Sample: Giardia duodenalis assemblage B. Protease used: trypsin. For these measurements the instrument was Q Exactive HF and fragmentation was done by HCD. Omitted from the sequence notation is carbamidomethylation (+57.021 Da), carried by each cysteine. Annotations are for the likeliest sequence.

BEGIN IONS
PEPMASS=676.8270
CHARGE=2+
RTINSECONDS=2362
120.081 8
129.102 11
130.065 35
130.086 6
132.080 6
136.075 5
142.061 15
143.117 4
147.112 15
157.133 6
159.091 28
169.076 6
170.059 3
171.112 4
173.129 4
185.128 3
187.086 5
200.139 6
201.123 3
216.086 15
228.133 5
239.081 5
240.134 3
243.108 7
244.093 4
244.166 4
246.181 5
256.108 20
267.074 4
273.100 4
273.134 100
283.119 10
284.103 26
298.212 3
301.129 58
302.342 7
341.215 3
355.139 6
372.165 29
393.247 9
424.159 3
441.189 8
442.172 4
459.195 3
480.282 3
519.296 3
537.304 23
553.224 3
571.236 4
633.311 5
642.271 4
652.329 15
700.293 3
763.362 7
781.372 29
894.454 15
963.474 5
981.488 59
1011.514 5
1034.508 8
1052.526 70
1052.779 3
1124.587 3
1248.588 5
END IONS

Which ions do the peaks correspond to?
273.134: a(2) | 1052.526: y(10) | 981.488: y(9) | 301.129: b(2) | 372.165: b(3) | 781.372: y(7) | 159.091: W immonium | 284.103: b(2)-NH3 | 537.304: y(5) | 652.329: y(6) | 894.454: y(8) | 147.112: y(1) | 129.102: y(1)-H2O | 283.119: b(2)-H2O | 393.247: y(3) | 1034.508: y(10)-H2O | 120.081: F immonium | 441.189: b(4)-H2O | 763.362: y(7)-H2O | 355.139: b(3)-NH3 | 130.086: y(1)-NH3 | 246.181: y(2) | 963.474: y(9)-H2O | 442.172: b(4)-NH3 | 173.129: int SI-CO | 480.282: y(4) | 459.195: b(4) | 519.296: y(5)-H2O | 201.123: int SI

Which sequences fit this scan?
NWASIEDGSFVK
Conf.: 99%

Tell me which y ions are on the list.
y1, y2, y3, y4, y5, y6, y7, y8, y9 and y10.

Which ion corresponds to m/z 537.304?
Ion: y(5). m/z: 537.304. Corresponds to the last 5 residues (GSFVK), charge 1+.

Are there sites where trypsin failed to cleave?
Missed cleavages: none.

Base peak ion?
Peak m/z 273.134 -> a(2): the first 2 residues (NW), charge 1+, minus CO.